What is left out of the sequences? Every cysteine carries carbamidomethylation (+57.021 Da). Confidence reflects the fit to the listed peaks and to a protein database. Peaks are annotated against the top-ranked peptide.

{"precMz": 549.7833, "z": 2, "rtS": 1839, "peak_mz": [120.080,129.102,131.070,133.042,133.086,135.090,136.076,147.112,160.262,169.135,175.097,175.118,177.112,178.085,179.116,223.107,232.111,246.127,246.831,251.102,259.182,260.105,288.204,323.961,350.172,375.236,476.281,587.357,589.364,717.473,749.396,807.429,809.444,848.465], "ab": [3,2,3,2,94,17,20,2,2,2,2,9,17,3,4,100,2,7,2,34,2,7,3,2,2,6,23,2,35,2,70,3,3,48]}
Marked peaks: 175.12: y_1 +R, 288.20: y_2 +L, 375.24: y_3 +S, 476.28: y_4 +T, 589.36: y_5 +L, 749.40: y_6 +C, 848.47: y_7 +V, 251.10: b_2 +SY, 350.17: b_3 +V, 223.11: a_2, 232.11: internal VC-CO, 260.11: internal VC, 133.04: immonium C(cam), 136.08: immonium Y
Best candidate: SYVCLTSLR, almost certain
Formula: C47H79N13O15S; Monoisotopic mass: 1097.5539 Da; Mass error: -1.7 ppm; Share of listed intensity explained: 68%; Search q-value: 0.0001; Protein match: Transcriptional regulator Kaiso (ZBTB33, Q86T24); Location: 502-510; Species: Homo sapiens; Stretches of unproven order: S1-Y2

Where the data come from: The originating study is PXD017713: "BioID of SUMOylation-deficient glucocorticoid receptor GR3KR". Biological source: Homo sapiens. Conditions of this sample: strain: Flp-In 293 T-REx; material: cells; genotype: BirA*-GR3KR SUMOylation-deficient glucocorticoid receptor (K277,293,703R), tetracycline-inducible; treatment: dexamethasone; time: 6 h; extract: Strep-Tactin biotin pull-down. Digest: trypsin. The mass spectrometer used was LTQ Orbitrap Elite, with HCD as the fragmentation method.